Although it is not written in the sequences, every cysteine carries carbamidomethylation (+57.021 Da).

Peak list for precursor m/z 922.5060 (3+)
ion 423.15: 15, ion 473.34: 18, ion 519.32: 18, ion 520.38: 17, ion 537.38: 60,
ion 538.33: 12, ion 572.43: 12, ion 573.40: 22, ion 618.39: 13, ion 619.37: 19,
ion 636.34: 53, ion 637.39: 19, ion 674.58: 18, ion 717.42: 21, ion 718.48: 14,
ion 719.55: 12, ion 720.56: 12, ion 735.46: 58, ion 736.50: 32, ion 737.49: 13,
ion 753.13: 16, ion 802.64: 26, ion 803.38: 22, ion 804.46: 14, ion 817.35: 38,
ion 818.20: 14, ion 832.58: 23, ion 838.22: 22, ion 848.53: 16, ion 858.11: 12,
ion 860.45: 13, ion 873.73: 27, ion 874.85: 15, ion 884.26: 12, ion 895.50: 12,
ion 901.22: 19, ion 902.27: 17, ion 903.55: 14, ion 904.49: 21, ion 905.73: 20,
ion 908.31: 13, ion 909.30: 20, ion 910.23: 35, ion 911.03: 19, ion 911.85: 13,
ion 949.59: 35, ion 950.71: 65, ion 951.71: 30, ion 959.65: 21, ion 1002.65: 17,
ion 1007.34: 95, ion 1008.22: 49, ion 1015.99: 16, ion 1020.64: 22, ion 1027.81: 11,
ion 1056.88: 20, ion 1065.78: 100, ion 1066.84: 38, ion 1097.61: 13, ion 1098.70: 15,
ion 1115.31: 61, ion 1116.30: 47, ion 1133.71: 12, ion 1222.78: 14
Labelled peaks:
  423.15 y3 +TM(+15.99)R
  537.38 y4 +N
  636.34 y5 +V
  735.46 y6 +V
  848.53 y7 +L
  949.59 y8 +T
  1020.64 y9 +A
  1133.71 y10 +L
  832.58 b8
  817.35 b16 2+
  873.73 b17 2+ +L
  909.30 b18 2+ +A
  959.65 b19 2+ +T
  1065.78 b21 2+ +LV
  1115.31 b22 2+ +V
  1222.78 b24 2+ +NT
  519.32 y4-H2O
  618.39 y5-H2O
  619.37 y5-NH3
  1002.65 y9-H2O
  950.71 b19-H2O 2+
  1007.34 b20-H2O 2+
  538.33 y4 M+1
  637.39 y5 M+1
  736.50 y6 M+1
Best hit: (+26.02)-AGKPLLIIAEDVEGEALATLVVNTM(+15.99)R
P(correct): 0.35
Could also be: none in contention

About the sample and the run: The proteins underwent trypsin digestion. Acquisition instrument: LTQ Orbitrap Velos. Low-resolution MS/MS; allow 0.5 m/z on fragment masses.